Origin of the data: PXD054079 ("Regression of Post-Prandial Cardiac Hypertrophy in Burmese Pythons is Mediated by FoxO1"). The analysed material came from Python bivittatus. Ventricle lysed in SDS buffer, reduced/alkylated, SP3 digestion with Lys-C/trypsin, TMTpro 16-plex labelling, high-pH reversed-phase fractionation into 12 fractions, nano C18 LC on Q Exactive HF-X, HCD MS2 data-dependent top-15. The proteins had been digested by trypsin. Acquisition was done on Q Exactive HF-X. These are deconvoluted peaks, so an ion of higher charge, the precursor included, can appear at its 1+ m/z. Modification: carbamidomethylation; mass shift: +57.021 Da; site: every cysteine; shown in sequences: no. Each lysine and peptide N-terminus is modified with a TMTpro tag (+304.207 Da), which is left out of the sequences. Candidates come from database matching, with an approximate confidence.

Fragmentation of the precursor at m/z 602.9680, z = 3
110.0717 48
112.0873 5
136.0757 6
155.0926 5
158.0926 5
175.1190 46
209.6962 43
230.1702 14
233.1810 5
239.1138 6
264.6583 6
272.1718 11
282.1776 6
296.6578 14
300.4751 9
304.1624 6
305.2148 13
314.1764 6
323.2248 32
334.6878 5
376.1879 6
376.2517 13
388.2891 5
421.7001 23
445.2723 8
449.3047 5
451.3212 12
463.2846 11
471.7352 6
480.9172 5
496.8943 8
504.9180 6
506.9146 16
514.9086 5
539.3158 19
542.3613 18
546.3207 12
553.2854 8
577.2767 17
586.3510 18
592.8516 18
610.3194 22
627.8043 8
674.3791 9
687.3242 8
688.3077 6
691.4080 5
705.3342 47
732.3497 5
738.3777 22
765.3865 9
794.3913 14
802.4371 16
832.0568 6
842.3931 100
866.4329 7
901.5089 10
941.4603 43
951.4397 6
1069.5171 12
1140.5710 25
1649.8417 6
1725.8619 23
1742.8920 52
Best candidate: ASM(ox)QQVHQCIER (firm, 99%)
Mods: oxidation on M3; Calculated mass: 1805.8837 Da; Precursor mass error: -0.9 ppm; Matched intensity: 52%; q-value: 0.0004; Protein match: Protein FAM136A (FAM136A, A0A9F2R0D4); Precursor neutral mass: 1805.882 Da; Order not shown by the fragments: C9-I10
Fragment matches:
  110.0717 Imm-H
  112.0873 Imm-R-NH3
  158.0926 y1-NH3
  175.1190 y1
  304.1624 y2
  305.2148 intact tag
  376.2517 b1
  421.7001 y6²⁺
  445.2723 b2-H2O
  463.2846 b2
  546.3207 b3-CH4SO
  577.2767 y4
  610.3194 b3
  674.3791 b4-CH4SO
  687.3242 y5-H2O
  688.3077 y5-NH3
  705.3342 y5
  738.3777 b4
  802.4371 b5-CH4SO
  842.3931 y6
  866.4329 b5
  901.5089 b6-CH4SO
  941.4603 y7
  1069.5171 y8